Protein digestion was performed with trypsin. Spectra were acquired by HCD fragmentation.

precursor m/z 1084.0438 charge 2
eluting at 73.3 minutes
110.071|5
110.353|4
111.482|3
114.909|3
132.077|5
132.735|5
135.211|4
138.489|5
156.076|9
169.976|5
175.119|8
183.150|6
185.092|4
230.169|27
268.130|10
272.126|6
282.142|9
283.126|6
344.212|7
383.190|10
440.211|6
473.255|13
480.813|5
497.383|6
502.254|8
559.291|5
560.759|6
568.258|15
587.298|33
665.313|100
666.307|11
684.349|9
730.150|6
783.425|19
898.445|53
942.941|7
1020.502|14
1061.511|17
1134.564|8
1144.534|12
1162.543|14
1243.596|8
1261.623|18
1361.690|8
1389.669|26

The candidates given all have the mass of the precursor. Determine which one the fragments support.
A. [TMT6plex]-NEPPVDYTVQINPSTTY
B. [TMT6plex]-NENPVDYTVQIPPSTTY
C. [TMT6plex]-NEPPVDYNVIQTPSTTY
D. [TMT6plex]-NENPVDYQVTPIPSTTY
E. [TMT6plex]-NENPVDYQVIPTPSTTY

B, sequence [TMT6plex]-NENPVDYTVQIPPSTTY.

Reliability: 0.99
Ions assigned:
ion	m/z
internal-PS	185.092
intact tag	230.169
internal-PPS	282.142
y2	283.126
b1	344.212
internal-PPST	383.190
internal-ENPV	440.211
b2	473.255
y5	568.258
b3	587.298
y6	665.313
b4	684.349
b5	783.425
b6	898.445
b7	1061.511
a8	1134.564
b8-H2O	1144.534
b8	1162.543
b9	1261.623
a10	1361.690
b10	1389.669